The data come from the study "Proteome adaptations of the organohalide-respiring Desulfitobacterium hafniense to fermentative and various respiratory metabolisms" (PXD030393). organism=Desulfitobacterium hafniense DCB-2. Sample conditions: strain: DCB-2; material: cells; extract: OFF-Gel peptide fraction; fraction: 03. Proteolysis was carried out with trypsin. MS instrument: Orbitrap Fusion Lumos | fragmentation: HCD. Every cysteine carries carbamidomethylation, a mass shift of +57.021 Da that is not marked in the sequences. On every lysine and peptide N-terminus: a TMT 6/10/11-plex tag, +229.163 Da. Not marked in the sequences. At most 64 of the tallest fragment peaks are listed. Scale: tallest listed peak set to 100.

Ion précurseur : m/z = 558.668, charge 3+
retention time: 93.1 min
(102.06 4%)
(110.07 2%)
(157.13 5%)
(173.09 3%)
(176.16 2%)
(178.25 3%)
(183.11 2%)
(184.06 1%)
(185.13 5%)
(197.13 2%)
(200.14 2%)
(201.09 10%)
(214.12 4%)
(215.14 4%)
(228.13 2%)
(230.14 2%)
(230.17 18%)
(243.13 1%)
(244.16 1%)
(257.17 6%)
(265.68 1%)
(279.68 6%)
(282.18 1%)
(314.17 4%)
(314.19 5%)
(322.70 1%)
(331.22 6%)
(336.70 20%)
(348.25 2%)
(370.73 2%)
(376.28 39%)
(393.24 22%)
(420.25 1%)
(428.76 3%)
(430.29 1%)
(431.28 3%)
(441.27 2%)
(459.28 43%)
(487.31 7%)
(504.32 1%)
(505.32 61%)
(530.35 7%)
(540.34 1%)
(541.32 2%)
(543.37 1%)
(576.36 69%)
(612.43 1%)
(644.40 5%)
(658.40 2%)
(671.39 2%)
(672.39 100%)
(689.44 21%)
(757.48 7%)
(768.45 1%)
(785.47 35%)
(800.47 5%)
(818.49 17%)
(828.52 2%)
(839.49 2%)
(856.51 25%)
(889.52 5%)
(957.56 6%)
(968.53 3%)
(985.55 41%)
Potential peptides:
#1 TQVNLAELAEK (confident)
Molecular formula: C68[13C]8H130N16[15N]2O23; Calculated mass: 1672.9765 Da; Bond coverage: 9 of 10; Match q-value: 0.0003; Taxon: Desulfitobacterium hafniense; Measured neutral mass: 1672.982 Da; Order taken from the database: V3-N4
What each peak is: y1 (376.28) | y2 (505.32) | y3 (576.36) | y4 (689.44) | y5 (818.49) | y6 (889.52) | b1 (331.22) | b2 (459.28) | b4 (672.39) | b5 (785.47) | b6 (856.51) | b7 (985.55) | y2-H2O (487.31) | y2-H2O++ (244.16) | y3-H2O++ (279.68) | y5-H2O (800.47) | b2-H2O (441.27) | b3-H2O (540.34) | b3-NH3 (541.32) | b5-NH3 (768.45) | b6-NH3 (839.49) | b7-NH3 (968.53) | a2 (431.28) | a3 (530.35) | a4 (644.40) | a5 (757.48) | a6 (828.52) | a7 (957.56) | LA-CO internal (157.13) | AE-CO internal (173.09) | LA internal (185.13) | QV-CO internal (200.14) | AE internal (201.09) | VN internal (214.12) | EL-CO internal (215.14) | QV internal (228.13) | EL internal (243.13) | LAE internal (314.17) | immonium E (102.06) | intact tag (230.17)